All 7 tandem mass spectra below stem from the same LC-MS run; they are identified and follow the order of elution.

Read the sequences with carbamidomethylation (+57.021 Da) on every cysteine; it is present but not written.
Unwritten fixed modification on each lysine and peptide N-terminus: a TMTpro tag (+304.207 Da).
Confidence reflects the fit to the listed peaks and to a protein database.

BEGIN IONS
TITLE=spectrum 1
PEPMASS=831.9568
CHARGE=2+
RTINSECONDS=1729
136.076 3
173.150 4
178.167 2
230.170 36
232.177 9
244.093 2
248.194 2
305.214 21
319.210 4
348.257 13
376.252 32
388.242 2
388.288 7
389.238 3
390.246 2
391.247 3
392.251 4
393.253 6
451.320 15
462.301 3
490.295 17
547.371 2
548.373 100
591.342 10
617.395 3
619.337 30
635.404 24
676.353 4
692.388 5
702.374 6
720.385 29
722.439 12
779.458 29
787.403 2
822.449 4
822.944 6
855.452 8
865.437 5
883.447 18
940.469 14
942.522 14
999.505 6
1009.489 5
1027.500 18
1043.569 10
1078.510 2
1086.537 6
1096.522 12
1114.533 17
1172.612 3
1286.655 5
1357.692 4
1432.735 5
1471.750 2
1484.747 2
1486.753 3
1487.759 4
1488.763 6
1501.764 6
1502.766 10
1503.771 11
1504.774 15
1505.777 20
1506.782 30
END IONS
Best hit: ANETYGSSPK with an M+1 precursor
ID confidence: near certain, 99%
Modifications: only the fixed ones; Elemental formula: C60[13C]14H118N14[15N]4O24; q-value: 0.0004; Observed mass: 1661.899 Da (M+1 peak); Stretches of unproven order: none
Matched peaks: imm(Y) = 136.076; int NE = 244.093; intact tag = 305.214; a1 = 348.257; b1 = 376.252; y1 = 451.320; a2 = 462.301; b2 = 490.295; y2 = 548.373; a3 = 591.342; y3-H2O = 617.395; b3 = 619.337; y3 = 635.404; a4 = 692.388; b4-H2O = 702.374; b4 = 720.385; y4 = 722.439; y5 = 779.458; prec-H2O^2 = 822.449; prec-NH3^2 = 822.944; a5 = 855.452; b5-H2O = 865.437; b5 = 883.447; b6 = 940.469; y6 = 942.522; a7 = 999.505; b7-H2O = 1009.489; b7 = 1027.500; y7 = 1043.569; a8 = 1086.537; b8-H2O = 1096.522; b8 = 1114.533; y8 = 1172.612; y9 = 1286.655

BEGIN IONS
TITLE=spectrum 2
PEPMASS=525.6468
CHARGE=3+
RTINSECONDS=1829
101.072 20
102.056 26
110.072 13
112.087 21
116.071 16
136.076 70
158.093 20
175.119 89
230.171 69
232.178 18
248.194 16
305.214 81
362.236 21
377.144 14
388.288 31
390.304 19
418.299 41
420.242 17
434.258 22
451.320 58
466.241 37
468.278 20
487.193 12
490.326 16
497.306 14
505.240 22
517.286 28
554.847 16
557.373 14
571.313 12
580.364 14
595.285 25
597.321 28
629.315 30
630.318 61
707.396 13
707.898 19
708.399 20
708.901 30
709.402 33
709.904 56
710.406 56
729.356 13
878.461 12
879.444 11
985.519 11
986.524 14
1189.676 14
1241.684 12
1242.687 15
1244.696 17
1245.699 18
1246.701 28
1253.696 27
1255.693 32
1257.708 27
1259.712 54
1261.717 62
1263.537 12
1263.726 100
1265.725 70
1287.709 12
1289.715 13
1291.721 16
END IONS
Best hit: IKEEYQR with an M+1 precursor
ID confidence: very likely, 90%
Modifications: only the fixed ones; Elemental formula: C58[13C]14H118N14[15N]4O20; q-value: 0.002; Observed mass: 1573.919 Da (M+1 peak); Stretches of unproven order: K2-E3, Y5-Q6
Matched peaks: imm(Q) = 101.072; imm(E) = 102.056; imm(R-NH3) = 112.087; imm(Y) = 136.076; y1-NH3 = 158.093; y1 = 175.119; intact tag = 305.214; a1 = 390.304; b1 = 418.299; y3 = 466.241; b3^2 = 490.326; b4^2 = 554.847; y4 = 595.285

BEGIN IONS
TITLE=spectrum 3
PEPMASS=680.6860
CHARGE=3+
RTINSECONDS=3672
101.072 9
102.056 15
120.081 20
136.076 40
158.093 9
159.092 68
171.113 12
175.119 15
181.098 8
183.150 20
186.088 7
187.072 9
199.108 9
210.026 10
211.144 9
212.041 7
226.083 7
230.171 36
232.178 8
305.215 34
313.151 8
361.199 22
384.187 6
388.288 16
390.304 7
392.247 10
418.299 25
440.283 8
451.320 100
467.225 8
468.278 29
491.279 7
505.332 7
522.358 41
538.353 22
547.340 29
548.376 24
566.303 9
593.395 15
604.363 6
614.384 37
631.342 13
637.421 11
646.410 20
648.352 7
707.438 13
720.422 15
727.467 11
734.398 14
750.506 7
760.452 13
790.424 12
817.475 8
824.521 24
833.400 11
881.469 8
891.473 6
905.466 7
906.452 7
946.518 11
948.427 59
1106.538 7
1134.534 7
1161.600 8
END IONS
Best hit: YYSDDWPTNAAK with an M+1 precursor
ID confidence: near certain, 99%
Modifications: only the fixed ones; Elemental formula: C81[13C]14H137N17[15N]4O28; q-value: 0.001; Observed mass: 2039.036 Da (M+1 peak); Stretches of unproven order: S3-D4, W6-T8
Matched peaks: imm(Y) = 136.076; imm(W) = 159.092; intact tag = 305.215; int PTN = 313.151; int PTNA = 384.187; a1 = 440.283; y1 = 451.320; b1 = 468.278; y2-NH3 = 505.332; y2 = 522.358; y3 = 593.395; b2 = 631.342; y4 = 707.438; b4 = 833.400; b5 = 948.427

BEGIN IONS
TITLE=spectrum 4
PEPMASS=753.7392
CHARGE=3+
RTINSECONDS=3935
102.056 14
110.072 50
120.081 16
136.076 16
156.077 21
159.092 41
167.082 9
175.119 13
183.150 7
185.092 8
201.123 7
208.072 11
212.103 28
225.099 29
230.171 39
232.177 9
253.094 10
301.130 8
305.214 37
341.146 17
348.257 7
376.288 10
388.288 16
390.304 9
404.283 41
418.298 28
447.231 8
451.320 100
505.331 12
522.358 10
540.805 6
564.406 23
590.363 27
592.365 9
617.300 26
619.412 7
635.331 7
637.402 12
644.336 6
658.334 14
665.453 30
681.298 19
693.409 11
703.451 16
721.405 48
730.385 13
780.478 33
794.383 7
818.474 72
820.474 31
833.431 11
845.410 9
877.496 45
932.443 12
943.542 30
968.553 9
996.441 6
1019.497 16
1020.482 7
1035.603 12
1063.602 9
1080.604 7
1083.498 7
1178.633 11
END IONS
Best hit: LSSEVGWN[Deamidated]HYDTIK with an M+1 precursor
ID confidence: very likely, 85%
Alternatives: LSSEVGWNHYDTIK with an M+2 precursor, long shot, 5%
Either deamidation, or the instrument picked a heavier isotope.
Modifications: deamidation on N8; Elemental formula: C90[13C]14H158N20[15N]4O31; Observed mass: 2258.196 Da (M+1 peak); Stretches of unproven order: W7-N8
Matched peaks, assuming the first: imm(E) = 102.056; imm(H) = 110.072; imm(Y) = 136.076; imm(W) = 159.092; int N[Deamidated]H-CO = 225.099; int N[Deamidated]H = 253.094; int HY = 301.130; intact tag = 305.214; a1 = 390.304; b1 = 418.298; y1 = 451.320; b2 = 505.331; y6^2 = 540.805; y2 = 564.406; b3 = 592.365; b9^2 = 658.334; y3 = 665.453; a4 = 693.409; b4 = 721.405; y4 = 780.478; b5 = 820.474; b6 = 877.496; y5 = 943.542; y6 = 1080.604

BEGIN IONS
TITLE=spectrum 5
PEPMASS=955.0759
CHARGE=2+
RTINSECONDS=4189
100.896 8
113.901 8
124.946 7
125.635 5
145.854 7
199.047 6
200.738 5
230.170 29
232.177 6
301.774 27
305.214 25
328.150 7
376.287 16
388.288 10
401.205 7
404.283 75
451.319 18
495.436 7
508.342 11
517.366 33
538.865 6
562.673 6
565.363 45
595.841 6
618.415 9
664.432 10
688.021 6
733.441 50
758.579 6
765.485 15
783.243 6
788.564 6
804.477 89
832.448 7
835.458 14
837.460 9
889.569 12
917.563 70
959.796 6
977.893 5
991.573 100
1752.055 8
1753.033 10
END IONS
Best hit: VITDAIPETVGGK with an M+1 precursor
ID confidence: near certain, 99%
Modifications: only the fixed ones; Elemental formula: C73[13C]14H148N16[15N]4O26; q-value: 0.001; Observed mass: 1908.137 Da (M+1 peak); Stretches of unproven order: P7-E8
Matched peaks: intact tag = 305.214; int PET = 328.150; a1 = 376.287; int ITDA = 401.205; b1 = 404.283; y1 = 451.319; y2 = 508.342; b2 = 517.366; y3 = 565.363; b3 = 618.415; y4 = 664.432; b4 = 733.441; y5 = 765.485; b5 = 804.477; a6 = 889.569; b6 = 917.563; y7 = 991.573

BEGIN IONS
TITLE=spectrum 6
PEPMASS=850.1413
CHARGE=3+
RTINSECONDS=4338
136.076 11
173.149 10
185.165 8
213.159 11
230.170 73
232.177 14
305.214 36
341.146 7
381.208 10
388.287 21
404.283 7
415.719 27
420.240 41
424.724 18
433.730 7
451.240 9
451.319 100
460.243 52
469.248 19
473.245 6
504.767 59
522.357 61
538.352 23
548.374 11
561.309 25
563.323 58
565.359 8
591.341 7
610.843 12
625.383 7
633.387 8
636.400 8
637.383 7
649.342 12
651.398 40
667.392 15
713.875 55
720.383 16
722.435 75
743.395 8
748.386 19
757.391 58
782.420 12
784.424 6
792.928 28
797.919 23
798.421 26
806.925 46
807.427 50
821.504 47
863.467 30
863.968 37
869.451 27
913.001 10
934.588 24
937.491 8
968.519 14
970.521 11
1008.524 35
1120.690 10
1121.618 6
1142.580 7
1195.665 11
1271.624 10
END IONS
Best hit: ASQSTSAAIVLASSVSDESK with an M+2 precursor
ID confidence: very likely, 90%
Modifications: only the fixed ones; Elemental formula: C95[13C]14H186N24[15N]4O40; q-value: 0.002; Observed mass: 2547.402 Da (M+2 peak); Stretches of unproven order: A1-Q3, S4-A7, V10-A12
Matched peaks: intact tag = 305.214; y1 = 451.319; y2 = 538.352; b3 = 591.341; y3 = 667.392; y4 = 782.420; y5 = 869.451; b7 = 937.491; y6 = 968.519; b8 = 1008.524; b9 = 1121.618; y8 = 1142.580

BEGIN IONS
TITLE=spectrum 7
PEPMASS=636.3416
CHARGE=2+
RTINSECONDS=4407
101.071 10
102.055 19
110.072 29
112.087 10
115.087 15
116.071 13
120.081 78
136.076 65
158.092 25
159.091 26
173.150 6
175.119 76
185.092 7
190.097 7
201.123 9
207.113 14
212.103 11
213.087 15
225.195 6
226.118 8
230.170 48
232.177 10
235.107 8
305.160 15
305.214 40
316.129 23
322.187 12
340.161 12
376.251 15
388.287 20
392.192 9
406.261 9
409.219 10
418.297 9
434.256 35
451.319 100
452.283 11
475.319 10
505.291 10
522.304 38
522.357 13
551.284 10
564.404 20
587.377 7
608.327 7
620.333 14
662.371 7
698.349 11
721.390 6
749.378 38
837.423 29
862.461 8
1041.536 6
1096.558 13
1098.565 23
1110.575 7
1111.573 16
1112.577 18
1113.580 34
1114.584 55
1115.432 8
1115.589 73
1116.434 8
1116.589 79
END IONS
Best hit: EWELSFR with an M+1 precursor
ID confidence: near certain, 99%
Modifications: only the fixed ones; Elemental formula: C53[13C]7H88N12[15N]2O16; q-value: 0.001; Observed mass: 1270.669 Da (M+1 peak); Stretches of unproven order: none
Matched peaks: imm(E) = 102.055; imm(R-NH3) = 112.087; imm(F) = 120.081; y1-NH3 = 158.092; imm(W) = 159.091; y1 = 175.119; y2-NH3 = 305.160; intact tag = 305.214; y2 = 322.187; y3-NH3 = 392.192; a1 = 406.261; y3 = 409.219; b1 = 434.256; y4 = 522.304; b2 = 620.333; a3 = 721.390; b3 = 749.378; y6 = 837.423; b4 = 862.461; b6 = 1096.558

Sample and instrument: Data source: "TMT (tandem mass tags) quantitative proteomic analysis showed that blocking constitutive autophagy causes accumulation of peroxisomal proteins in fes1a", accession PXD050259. Organism(s): Arabidopsis thaliana. Sample conditions: material: seedlings; medium: MS solid medium. Digestion protease: trypsin. Data were collected with HCD fragmentation on Q Exactive HF.